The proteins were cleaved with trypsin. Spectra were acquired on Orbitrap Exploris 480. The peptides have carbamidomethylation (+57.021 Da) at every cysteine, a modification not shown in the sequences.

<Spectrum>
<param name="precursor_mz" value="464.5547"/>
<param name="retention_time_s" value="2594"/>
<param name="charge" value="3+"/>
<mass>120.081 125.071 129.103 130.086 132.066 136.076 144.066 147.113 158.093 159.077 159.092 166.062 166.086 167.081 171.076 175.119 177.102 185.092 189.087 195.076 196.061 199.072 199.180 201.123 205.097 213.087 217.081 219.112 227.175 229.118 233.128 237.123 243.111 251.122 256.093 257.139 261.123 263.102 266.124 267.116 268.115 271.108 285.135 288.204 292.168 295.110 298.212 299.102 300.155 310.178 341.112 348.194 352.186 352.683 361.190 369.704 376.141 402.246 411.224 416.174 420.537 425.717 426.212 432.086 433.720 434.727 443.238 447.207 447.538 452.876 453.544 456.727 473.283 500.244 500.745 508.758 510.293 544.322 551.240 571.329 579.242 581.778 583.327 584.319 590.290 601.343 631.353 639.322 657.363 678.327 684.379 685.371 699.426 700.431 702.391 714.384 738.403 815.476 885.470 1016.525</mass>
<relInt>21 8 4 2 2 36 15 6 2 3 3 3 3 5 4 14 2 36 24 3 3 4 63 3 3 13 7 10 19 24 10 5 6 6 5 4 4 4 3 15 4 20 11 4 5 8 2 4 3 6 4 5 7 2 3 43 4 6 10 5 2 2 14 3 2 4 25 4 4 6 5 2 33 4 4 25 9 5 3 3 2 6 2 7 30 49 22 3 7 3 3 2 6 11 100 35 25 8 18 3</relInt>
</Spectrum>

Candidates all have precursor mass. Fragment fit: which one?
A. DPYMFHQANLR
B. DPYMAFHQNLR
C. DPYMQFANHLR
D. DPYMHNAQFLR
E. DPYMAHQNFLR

A - DPYMFHQANLR.

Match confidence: 99%
Labelled peaks:
immonium F 120.081
immonium Y 136.076
y1-NH3 158.093
y1 175.119
a2 185.092
b2-H2O 195.076
b2 213.087
y2 288.204
y6-NH3 2+ 361.190
y6 2+ 369.704
y3 402.246
int MFH 416.174
y10 3+ 426.212
y7-NH3 2+ 434.727
y7 2+ 443.238
y4 473.283
y8-NH3 2+ 500.244
y8-NH3 2+ isotope 500.745
y8 2+ 508.758
int YMFH 579.242
y9-NH3 2+ 581.778
y5-NH3 584.319
y9 2+ 590.290
y5 601.343
y6 738.403
y7 885.470